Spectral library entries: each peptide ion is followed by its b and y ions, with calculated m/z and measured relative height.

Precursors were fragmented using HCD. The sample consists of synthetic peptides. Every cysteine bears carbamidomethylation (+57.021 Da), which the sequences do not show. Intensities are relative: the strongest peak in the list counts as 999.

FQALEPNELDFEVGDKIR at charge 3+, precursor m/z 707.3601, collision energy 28
175.119	44	y1+
276.134	386	b2+
288.203	14	y2+
344.211	8	y6++
347.171	188	b3+
416.298	36	y3+
460.255	24	b4+
482.267	25	y8++
531.325	7	y4+
588.346	78	y5+
589.298	22	b5+
596.322	13	y10++
660.843	11	y11++
687.415	65	y6+
717.865	21	y12++
766.391	999	y13++
816.457	55	y7+
830.912	147	y14++
887.455	181	y15++
922.973	483	y16++
929.436	12	b8+
963.526	79	y8+
1078.553	92	y9+
1191.637	47	y10+
1531.775	13	y13+

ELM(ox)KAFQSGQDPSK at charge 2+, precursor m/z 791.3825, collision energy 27
147.113	83	y1+
234.145	51	y2+
243.134	15	b2+
331.198	999	y3+
390.169	97	b3+
446.225	91	y4+
518.264	65	b4+
589.301	151	b5+
596.801	82	y11++
631.305	117	y6+
670.319	245	y12++
718.330	345	b13++
718.337	345	y7+
726.861	137	y13++
736.370	84	b6+
846.395	171	y8+
864.428	67	b7+
951.460	15	b8+
993.464	452	y9+
1064.501	397	y10+
1136.541	18	b10+
1192.596	143	y11+
1251.567	363	b11+
1339.631	14	y12+

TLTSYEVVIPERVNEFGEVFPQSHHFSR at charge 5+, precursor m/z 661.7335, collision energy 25
175.119	22	y1+
215.139	85	b2+
262.151	14	y2+
316.187	8	b3+
332.498	11	y8+++
342.172	9	y5++
381.521	7	y9+++
385.688	6	y6++
403.219	6	b4+
409.219	24	y3+
498.244	255	y8++
546.278	29	y4+
566.282	11	b5+
571.778	127	y9++
621.312	51	y10++
683.337	18	y5+
685.834	20	y11++
691.673	8	y17+++
695.325	61	b6+
714.344	90	y12++
734.687	19	y18+++
767.038	999	y19+++
770.369	27	y6+
787.879	17	y13++
794.393	112	b7+
804.733	186	y20+++
837.756	113	y21+++
865.952	7	b15++
870.779	27	y22+++
893.461	67	b8+
913.793	16	y23+++
968.147	9	y24+++
995.481	123	y8+
1006.546	6	b9+
1142.549	25	y9+
1305.664	17	y22++